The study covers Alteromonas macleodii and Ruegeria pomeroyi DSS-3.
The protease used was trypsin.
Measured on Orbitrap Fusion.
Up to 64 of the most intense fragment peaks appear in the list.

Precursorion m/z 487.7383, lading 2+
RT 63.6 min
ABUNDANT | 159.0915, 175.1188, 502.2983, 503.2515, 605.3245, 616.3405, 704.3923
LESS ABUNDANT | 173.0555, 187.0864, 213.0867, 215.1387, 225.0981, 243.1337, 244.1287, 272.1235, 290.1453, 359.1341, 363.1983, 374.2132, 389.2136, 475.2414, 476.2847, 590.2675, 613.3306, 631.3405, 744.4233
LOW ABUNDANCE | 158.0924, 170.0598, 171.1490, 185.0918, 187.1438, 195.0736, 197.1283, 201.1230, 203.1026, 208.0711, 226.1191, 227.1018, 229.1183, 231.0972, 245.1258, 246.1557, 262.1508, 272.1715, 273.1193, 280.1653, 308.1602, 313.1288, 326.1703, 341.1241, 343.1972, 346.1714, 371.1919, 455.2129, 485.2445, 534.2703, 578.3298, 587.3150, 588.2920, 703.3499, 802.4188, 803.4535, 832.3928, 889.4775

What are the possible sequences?
DGWIEQAR
P(correct): 90%
Lower-ranked matches: AAELDWNR [5%]
Different peptides fit this precursor.

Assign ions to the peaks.
159.0915: immonium W
616.3405: y5
175.1188: y1
503.2515: y4
374.2132: y3
359.1341: b3
173.0555: b2
158.0924: y1-NH3
341.1241: b3-H2O
485.2445: y4-H2O
371.1919: internal IEQ
802.4188: y6
246.1557: y2
Looks chimeric with: ETLEIVDR [z=2] - b2 231.0972, y2 290.1453, y3 389.2136, y4 502.2983, y5 631.3405, y6 744.4233